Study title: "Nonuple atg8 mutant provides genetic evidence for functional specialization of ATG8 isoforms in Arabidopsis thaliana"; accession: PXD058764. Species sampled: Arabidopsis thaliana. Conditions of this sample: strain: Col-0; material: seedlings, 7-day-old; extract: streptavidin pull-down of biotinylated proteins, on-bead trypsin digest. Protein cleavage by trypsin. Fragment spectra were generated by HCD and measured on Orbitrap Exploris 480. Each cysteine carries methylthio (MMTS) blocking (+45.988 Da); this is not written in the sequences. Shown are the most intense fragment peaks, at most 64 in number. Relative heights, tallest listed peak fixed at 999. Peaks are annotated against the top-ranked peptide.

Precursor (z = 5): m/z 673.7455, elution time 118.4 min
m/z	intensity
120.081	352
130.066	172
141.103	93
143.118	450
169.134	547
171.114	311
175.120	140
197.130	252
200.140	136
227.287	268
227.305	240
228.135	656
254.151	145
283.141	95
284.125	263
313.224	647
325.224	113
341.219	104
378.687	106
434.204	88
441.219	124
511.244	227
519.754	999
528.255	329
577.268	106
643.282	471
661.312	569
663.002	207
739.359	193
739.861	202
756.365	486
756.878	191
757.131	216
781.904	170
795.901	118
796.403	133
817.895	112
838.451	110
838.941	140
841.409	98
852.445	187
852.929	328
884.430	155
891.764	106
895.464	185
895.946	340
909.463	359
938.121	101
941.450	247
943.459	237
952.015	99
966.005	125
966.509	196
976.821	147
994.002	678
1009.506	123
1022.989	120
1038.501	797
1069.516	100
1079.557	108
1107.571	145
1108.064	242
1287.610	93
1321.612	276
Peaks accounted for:
175.120 → y1
441.219 → y3
528.255 → y4
643.282 → y5
756.365 → y6
378.687 → y6^2
884.430 → y7
941.450 → y8
1038.501 → y9
519.754 → y9^2
577.268 → y10^2
1321.612 → y12
661.312 → y12^2
943.459 → y26^3
171.114 → b2
228.135 → b3
341.219 → b4
434.204 → y7-NH3^2
511.244 → y9-NH3^2
143.118 → a2
200.140 → a3
313.224 → a4
169.134 → int(PV-CO)
197.130 → int(PV)
254.151 → int(PVG)
283.141 → int(PGQ)
284.125 → int(PAD)
Rank 1: LGGIPVGVVAVETQTVMQIIPADPGQLDSHER, carrying a potassium ion in place of a proton (+37.956 Da) at an undetermined site
Probability: 0.40